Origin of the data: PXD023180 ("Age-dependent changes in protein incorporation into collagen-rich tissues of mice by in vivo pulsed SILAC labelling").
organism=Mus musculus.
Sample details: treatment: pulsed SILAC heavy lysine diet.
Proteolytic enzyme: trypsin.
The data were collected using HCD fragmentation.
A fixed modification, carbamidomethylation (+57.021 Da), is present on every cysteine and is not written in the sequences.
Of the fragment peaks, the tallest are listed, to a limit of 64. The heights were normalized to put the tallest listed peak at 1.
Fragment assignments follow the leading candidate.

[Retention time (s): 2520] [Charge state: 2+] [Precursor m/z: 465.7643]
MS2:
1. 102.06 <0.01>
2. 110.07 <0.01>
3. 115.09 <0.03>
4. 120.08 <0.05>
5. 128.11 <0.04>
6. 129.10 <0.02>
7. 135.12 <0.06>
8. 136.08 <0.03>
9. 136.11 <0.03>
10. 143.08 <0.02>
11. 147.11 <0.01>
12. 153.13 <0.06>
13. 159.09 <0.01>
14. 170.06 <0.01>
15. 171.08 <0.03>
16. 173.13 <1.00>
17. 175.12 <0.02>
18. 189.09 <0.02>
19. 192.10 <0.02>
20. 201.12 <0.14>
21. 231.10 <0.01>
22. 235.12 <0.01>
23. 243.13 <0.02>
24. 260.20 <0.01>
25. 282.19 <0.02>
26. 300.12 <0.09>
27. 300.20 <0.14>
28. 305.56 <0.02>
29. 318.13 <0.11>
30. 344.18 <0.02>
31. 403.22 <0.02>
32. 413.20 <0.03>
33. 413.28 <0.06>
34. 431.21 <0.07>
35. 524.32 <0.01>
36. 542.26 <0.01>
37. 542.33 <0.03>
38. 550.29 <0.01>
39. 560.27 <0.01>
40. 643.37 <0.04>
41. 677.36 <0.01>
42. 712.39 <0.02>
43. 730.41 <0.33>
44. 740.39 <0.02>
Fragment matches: 153.13 y1 +K[+6.0201], 300.20 y2 +F, 413.28 y3 +L, 542.33 y4 +E, 643.37 y5 +T, 730.41 y6 +S, 201.12 b2 +SL, 135.12 y1-H2O, 136.11 y1-NH3, 282.19 y2-H2O, 524.32 y4-H2O, 712.39 y6-H2O, 173.13 a2, 171.08 int. ST-H2O, 189.09 int. ST, 231.10 int. TE, 243.13 int. EL, 300.12 int. STE-H2O, 318.13 int. STE, 344.18 int. TEL, 431.21 int. LSTE, 102.06 immonium E, 120.08 immonium F
Candidates:
* SLSTELFK[+6.0201] 50%
* SLSTEIFK[+6.0201] 50%